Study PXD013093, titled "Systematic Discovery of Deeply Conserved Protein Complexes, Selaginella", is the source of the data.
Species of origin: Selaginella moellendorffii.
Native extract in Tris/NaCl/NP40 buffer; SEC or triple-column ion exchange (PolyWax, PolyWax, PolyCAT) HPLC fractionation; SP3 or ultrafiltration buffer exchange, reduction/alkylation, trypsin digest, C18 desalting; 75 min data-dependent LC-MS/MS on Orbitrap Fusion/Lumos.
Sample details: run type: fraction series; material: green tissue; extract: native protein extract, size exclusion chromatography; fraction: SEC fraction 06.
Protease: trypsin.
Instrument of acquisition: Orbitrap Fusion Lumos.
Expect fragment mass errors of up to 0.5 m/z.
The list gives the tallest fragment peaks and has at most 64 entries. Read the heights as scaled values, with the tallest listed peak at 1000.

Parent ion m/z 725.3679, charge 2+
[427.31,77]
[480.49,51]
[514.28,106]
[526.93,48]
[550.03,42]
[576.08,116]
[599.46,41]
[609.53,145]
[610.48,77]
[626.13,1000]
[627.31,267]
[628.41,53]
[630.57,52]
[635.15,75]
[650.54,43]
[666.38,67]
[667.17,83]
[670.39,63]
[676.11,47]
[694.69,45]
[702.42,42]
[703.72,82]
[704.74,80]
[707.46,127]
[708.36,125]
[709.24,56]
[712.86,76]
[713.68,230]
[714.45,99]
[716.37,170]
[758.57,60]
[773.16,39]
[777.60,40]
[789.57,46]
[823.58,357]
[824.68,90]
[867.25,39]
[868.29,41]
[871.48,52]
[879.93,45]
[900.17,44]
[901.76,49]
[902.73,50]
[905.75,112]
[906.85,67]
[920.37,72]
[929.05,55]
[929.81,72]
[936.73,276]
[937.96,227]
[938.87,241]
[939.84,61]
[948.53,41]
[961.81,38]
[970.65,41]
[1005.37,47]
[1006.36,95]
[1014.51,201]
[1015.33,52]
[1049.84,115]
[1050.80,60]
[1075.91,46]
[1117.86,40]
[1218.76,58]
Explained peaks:
ion	m/z
y4+	480.49
y7+ +VDE	823.58
y8+ +I	936.73
y9+ +L	1049.84
b5+	514.28
b9+	970.65
b10+ +F	1117.86
b11+ +T	1218.76
y6-NH3+	707.46
y5+ or b6-H2O+	609.53
p-H2O++	716.37
y7+ iso1	824.68
y9+ iso1	1050.80
Ranked matches: {"GEDVLIVDEFTGR": "99%"}
Mods: none
Molecular formula: C63H100N16O23
Monoisotopic mass: 1448.7147 Da
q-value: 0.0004
Precursor neutral mass: 1448.721 Da